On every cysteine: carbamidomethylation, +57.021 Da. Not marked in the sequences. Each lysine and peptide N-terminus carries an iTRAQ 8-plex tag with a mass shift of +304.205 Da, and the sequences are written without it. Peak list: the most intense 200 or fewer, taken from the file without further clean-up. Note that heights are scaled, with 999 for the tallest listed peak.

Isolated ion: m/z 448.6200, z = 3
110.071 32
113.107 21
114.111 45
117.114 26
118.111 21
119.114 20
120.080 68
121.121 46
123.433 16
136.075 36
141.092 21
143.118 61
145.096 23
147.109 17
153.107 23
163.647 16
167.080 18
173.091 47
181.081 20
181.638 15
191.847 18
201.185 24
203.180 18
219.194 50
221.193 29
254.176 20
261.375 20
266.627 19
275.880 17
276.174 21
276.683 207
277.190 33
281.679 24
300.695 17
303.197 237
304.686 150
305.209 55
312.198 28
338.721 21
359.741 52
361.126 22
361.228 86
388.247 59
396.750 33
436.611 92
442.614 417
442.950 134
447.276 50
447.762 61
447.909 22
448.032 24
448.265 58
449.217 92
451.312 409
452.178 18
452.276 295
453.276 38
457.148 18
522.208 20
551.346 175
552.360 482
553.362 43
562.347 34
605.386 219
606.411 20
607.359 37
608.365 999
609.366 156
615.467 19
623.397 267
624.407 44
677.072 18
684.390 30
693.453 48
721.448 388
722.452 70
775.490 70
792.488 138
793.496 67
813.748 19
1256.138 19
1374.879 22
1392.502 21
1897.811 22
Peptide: FVGLATK
P(correct): 99%
Theoretical neutral mass: 1342.8434 Da
Error: -3.9 ppm
Stretches of unproven order: none
Peaks accounted for:
reporter ion	113.107
reporter ion	114.111
reporter ion	117.114
reporter ion	118.111
reporter ion	119.114
reporter ion	121.121
int(AT-CO)	145.096
int(AT)	173.091
y2²⁺	276.683
y2²⁺ M+1	277.190
y3-H2O²⁺	303.197
cleaved tag	305.209
y3²⁺	312.198
y4-H2O²⁺	359.741
y5-H2O²⁺	388.247
prec-H2O³⁺	442.614
prec-H2O³⁺ M+1	442.950
y1	451.312
b1	452.276
b1 M+1	453.276
b2	551.346
y2	552.360
y2 M+1	553.362
y3-H2O	605.386
b3	608.365
b3 M+1	609.366
y3	623.397
y3 M+1	624.407
a4	693.453
b4	721.448
b4 M+1	722.452
y5-H2O	775.490
b5	792.488
b5 M+1	793.496

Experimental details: Species sampled: Phaeodactylum tricornutum. Sample conditions: material: cells; fraction: fraction 2. The experiment used LTQ Orbitrap Velos as its mass spectrometer.